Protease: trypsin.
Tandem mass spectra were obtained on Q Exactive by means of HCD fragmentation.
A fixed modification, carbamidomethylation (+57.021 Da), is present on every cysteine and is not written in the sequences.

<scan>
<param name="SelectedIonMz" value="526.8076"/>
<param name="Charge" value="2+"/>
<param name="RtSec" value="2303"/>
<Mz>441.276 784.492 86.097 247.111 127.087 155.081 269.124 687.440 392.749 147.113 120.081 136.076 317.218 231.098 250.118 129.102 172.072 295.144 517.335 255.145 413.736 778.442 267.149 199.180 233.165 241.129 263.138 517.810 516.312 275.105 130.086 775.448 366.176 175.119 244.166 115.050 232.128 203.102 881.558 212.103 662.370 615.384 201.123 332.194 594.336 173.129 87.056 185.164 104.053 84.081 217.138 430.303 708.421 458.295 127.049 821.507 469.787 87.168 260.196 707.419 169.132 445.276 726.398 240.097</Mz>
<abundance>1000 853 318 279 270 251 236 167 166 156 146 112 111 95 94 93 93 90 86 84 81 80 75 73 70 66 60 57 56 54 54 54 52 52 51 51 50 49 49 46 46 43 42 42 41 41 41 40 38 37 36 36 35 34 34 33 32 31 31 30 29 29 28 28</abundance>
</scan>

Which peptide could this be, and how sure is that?
GGGPPGLSIGLK (99%)

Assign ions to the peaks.
84.08 -> K-NH3 immonium; 86.10 -> L/I immonium; 87.06 -> a2; 115.05 -> b2; 127.09 -> int(GP-CO); 129.10 -> y1-H2O; 130.09 -> y1-NH3; 147.11 -> y1; 155.08 -> int(GP); 172.07 -> b3; 173.13 -> int(LS-CO); 201.12 -> int(LS); 212.10 -> int(GGP); 241.13 -> a4; 260.20 -> y2; 269.12 -> b4; 317.22 -> y3; 366.18 -> b5; 392.75 -> y8^2; 430.30 -> y4; 441.28 -> y9^2; 469.79 -> y10^2; 517.34 -> y5; 687.44 -> y7; 784.49 -> y8

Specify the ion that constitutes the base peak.
Ion: y9^2. m/z: 441.276. Corresponds to the last 9 residues (PPGLSIGLK), charge 2+.

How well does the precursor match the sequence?
The calculated m/z is 526.8086, so the error is -1.8 ppm.